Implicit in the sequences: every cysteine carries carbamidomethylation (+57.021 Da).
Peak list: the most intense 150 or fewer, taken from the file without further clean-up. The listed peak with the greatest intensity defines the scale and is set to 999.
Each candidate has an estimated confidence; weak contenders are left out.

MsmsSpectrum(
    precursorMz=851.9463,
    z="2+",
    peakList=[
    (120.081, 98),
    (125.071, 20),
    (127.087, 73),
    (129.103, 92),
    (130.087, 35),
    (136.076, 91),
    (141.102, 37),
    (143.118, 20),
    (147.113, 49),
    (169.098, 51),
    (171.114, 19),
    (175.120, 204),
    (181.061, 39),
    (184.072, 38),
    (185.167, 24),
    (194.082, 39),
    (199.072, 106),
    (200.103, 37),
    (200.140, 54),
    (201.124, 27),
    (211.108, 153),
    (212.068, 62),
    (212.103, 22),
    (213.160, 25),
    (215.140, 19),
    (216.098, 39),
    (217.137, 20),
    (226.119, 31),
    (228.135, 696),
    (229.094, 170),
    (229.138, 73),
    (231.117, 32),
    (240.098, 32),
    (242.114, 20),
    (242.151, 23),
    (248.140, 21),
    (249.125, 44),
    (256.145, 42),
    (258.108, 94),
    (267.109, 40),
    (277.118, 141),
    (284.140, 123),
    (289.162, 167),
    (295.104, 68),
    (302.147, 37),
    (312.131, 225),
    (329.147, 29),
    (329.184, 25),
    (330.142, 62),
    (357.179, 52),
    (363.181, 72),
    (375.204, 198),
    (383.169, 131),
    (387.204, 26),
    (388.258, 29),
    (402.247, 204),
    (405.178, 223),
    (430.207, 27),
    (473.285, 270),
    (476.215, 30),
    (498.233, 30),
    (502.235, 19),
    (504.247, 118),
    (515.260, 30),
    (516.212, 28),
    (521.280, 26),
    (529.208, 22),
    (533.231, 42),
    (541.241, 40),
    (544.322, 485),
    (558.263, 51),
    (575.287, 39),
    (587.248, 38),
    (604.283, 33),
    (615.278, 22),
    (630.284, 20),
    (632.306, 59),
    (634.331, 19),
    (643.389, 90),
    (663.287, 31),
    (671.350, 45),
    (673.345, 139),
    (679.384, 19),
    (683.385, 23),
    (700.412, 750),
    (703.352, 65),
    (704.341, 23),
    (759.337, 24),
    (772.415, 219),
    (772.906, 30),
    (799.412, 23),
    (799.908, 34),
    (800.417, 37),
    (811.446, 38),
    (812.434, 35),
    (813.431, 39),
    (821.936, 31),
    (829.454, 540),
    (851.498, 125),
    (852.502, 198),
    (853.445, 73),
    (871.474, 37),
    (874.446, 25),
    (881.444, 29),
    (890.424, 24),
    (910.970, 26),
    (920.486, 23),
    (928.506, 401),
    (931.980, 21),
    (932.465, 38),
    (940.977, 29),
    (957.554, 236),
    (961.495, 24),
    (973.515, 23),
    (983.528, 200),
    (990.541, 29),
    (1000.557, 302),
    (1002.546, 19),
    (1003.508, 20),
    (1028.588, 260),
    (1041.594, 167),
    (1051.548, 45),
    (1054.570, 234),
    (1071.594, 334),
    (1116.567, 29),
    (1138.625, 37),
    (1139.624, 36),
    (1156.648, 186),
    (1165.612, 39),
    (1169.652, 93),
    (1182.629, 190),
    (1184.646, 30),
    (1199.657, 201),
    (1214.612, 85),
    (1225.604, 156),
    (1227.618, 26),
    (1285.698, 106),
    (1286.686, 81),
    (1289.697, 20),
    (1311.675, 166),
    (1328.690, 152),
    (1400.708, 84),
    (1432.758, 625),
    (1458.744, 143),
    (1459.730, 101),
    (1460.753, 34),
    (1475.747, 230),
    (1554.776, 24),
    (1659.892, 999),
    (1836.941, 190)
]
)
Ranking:
1) VQFEQAK[Carbamyl]EGVAALNR	0.90
Formula: C73H119N23O24
Theoretical neutral mass: 1701.8798 Da
Mass error: -1.0 ppm
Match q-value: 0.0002
Observed mass: 1701.878 Da
Order not fixed by the main ion series: V1-Q2
Annotation: 175.12: y1; 289.16: y2; 402.25: y3; 473.29: y4; 544.32: y5; 643.39: y6; 700.41: y7; 829.45: y8; 1000.56: y9; 1071.59: y10; 1199.66: y11; 1328.69: y12; 228.14: b2; 375.20: b3; 504.25: b4; 632.31: b5; 874.45: b7; 683.39: y7-NH3; 811.45: y8-H2O; 812.43: y8-NH3; 983.53: y9-NH3; 1054.57: y10-NH3; 1182.63: y11-NH3; 1311.68: y12-NH3; 1458.74: y13-NH3; 211.11: b2-NH3; 615.28: b5-NH3; 200.14: a2; 143.12: internal VA-CO; 171.11: internal VA; 200.10: internal QA; 240.10: internal EQ-H2O; 242.15: internal VAA; 249.13: internal FE-CO; 258.11: internal EQ; 277.12: internal FE; 329.15: internal EQA; 357.18: internal EGVA; 405.18: internal QFE; 476.22: internal FEQA; 120.08: F immonium; 229.14: b2+i

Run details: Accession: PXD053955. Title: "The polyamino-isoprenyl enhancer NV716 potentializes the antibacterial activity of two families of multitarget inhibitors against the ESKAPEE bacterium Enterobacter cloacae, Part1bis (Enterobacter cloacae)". The sample was prepared from Enterobacter cloacae. Sample conditions: strain: ATCC 23355; material: cell lysate; extract: streptavidin enrichment of click-labelled proteins. The sample was digested using trypsin. The measurements were made on Q Exactive Plus. Note that fragments of known charge are reported as if singly charged.